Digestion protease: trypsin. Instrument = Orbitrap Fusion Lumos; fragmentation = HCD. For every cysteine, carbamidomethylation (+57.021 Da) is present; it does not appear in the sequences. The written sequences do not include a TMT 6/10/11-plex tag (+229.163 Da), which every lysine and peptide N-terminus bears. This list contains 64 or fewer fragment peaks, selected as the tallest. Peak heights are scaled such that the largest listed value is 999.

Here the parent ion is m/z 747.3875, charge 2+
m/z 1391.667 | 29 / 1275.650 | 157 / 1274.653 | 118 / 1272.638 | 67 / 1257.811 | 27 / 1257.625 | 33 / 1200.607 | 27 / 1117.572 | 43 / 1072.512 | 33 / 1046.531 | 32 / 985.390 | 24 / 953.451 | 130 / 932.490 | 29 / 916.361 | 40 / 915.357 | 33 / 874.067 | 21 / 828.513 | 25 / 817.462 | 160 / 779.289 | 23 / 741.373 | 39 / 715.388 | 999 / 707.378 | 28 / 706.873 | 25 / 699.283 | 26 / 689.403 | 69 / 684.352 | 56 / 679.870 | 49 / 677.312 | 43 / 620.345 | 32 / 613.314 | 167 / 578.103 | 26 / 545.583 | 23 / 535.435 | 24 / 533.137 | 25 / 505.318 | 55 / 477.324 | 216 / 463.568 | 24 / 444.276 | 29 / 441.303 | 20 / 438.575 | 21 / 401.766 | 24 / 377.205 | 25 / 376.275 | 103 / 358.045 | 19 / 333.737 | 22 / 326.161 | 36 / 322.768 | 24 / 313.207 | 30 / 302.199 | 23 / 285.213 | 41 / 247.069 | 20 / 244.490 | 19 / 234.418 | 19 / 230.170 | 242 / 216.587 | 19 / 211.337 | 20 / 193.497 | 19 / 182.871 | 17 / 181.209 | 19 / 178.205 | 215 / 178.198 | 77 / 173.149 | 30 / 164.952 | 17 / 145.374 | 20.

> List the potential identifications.
M(+15.99)ANDAGPDTK (confidence 0.99)

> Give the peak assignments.
230.170 = cleaved tag, 376.275 = y1+, 377.205 = b1+, 477.324 = y2+, 613.314 = b4-CH4SO+, 677.312 = b4+, 684.352 = b5-CH4SO+, 689.403 = y4+, 715.388 = precursor-CH4SO++, 741.373 = b6-CH4SO+, 817.462 = y6+, 932.490 = y7+, 953.451 = b8-CH4SO+, 1046.531 = y8+, 1117.572 = y9+

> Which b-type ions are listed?
b1 and b4.

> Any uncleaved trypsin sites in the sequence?
There are none.

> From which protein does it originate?
ATP-dependent RNA helicase DDX18 (Ddx18, Q8K363), residues 118 to 127.

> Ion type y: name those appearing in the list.
y1, y2, y4, y6, y7, y8 and y9.